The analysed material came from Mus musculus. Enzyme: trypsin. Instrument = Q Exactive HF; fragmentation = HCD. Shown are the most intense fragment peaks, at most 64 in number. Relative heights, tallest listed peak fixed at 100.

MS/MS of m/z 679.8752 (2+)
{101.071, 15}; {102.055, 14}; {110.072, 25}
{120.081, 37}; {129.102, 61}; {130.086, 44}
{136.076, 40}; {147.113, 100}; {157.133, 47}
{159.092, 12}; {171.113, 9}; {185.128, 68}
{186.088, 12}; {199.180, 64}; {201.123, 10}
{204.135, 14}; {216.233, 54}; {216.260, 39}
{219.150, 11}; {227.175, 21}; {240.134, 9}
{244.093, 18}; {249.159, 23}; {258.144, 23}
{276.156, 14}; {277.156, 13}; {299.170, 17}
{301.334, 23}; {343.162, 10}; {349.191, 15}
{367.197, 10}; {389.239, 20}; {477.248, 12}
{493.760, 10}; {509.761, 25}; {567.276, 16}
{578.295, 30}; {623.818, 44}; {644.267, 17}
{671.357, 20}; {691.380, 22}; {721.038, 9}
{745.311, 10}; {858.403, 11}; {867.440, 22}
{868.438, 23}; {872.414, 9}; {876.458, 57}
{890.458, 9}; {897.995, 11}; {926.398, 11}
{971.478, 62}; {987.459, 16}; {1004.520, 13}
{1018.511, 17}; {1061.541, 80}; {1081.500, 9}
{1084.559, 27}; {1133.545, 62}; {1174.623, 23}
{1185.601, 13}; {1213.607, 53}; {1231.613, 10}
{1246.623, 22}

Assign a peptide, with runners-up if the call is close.
1. ALIGQGQLTQAMK [99%]

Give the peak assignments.
147.113 y1
349.191 y3
477.248 y4
578.295 y5
691.380 y6
876.458 y8
1004.520 y9
1061.541 y10
1174.623 y11
185.128 b2
129.102 y1-H2O
130.086 y1-NH3
493.760 y9-H2O++
157.133 a2
671.357 prec-NH3++
299.170 int IGQ
101.071 immonium Q

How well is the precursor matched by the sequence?
Theoretical m/z 679.8767; mass error -2.2 ppm.

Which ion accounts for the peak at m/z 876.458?
m/z 876.458 is labelled y8, which refers to the last 8 residues (GQLTQAMK), charge 1+.